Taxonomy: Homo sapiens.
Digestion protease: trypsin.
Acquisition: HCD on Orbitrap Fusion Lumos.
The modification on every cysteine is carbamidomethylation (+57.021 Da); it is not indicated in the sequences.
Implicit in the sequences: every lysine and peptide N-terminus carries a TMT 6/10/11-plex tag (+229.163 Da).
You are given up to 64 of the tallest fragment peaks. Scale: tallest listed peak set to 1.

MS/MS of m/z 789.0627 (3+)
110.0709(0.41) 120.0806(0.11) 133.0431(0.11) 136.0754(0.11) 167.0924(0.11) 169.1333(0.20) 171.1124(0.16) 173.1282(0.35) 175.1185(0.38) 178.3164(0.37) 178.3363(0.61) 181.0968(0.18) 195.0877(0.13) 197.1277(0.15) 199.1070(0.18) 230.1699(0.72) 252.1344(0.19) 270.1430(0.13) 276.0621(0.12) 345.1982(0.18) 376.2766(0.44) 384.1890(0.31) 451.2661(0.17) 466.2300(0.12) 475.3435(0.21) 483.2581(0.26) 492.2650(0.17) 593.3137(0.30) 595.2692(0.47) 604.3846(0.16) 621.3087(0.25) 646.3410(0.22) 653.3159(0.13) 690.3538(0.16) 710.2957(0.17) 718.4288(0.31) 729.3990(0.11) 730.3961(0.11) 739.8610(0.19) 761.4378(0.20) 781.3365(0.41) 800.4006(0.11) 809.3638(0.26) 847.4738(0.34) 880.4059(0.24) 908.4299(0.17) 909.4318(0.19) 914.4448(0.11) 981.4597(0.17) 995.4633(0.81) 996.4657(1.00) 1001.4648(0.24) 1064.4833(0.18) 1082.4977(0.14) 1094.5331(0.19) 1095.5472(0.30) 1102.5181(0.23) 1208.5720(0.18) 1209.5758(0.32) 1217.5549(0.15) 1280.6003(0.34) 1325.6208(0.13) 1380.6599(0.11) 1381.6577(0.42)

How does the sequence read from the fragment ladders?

The neutral mass of the precursor (m/z 789.0627, 3+) is 2364.166 Da.

The y series goes from the C-terminus, and its starting value is water plus a proton (19.018):
y1 376.2766: +357.2588 = K(+229.16)
y2 475.3435: +99.0669 = V
y3 604.3846: +129.0411 = E
y4 718.4288: +114.0442 = N
y5 847.4738: +129.0450 = E
End of the y ladder to MH+: 1517.70 = a gap, not read here

Reading from the N-terminal end, the b series starts at a proton (1.007):
b1 345.1982: +344.1909 = D with the terminal +229.16
b2 492.2650: +147.0668 = F
b3 621.3087: +129.0437 = E
b4 781.3365: +160.0278 = C(+57.02)
b5 880.4059: +99.0694 = V
b6 981.4597: +101.0538 = T
b7 1082.4977: +101.0380 = T
b? 1381.6577: +299.1600 = a gap that could be L/I + W

Between the cleavages of b 1381.6577 and y 847.4738, by the precursor mass: 137.05 = H

These singly charged ions give only part of the sequence: DFECVTT{299.1600}HENEVK.

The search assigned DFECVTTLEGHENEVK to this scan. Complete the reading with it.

- LEG: calculated 299.148, observed 299.1600
The peptide's calculated mass is 2364.167 Da.

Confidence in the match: almost certain, 99%
Peak labels: 376.2766 y1, 475.3435 y2, 604.3846 y3, 718.4288 y4, 847.4738 y5, 345.1982 b1, 492.2650 b2, 621.3087 b3, 781.3365 b4, 880.4059 b5, 981.4597 b6, 1082.4977 b7, 1381.6577 b10, 995.4633 b15(2+), 1064.4833 b7-18, 593.3137 a3, 110.0709 immonium H, 120.0806 immonium F, 133.0431 immonium C(cam), 230.1699 tag ion